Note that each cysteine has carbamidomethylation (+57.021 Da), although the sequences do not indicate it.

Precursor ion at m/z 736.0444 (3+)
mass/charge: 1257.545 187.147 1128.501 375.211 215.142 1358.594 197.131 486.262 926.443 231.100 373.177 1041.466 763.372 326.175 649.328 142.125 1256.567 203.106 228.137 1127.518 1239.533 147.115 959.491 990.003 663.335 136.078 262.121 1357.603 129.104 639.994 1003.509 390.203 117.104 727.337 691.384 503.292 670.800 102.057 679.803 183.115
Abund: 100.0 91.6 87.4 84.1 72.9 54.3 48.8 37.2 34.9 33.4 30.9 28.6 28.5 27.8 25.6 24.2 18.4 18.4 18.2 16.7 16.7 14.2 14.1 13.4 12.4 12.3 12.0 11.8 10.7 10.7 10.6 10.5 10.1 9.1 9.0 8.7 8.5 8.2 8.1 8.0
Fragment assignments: -
Proposed sequence: unknown
Measured neutral mass: 2205.111 Da

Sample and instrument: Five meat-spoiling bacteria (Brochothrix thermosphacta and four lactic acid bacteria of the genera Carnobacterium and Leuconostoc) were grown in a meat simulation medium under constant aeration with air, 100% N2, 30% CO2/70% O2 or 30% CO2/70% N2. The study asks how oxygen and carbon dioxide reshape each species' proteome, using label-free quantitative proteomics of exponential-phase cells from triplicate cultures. Conditions of this sample: material: bacterial cells; medium: meat simulation medium; time: exponential growth phase. Proteins were subjected to digestion with trypsin. Fragmentation: HCD; instrument: Q Exactive HF-X.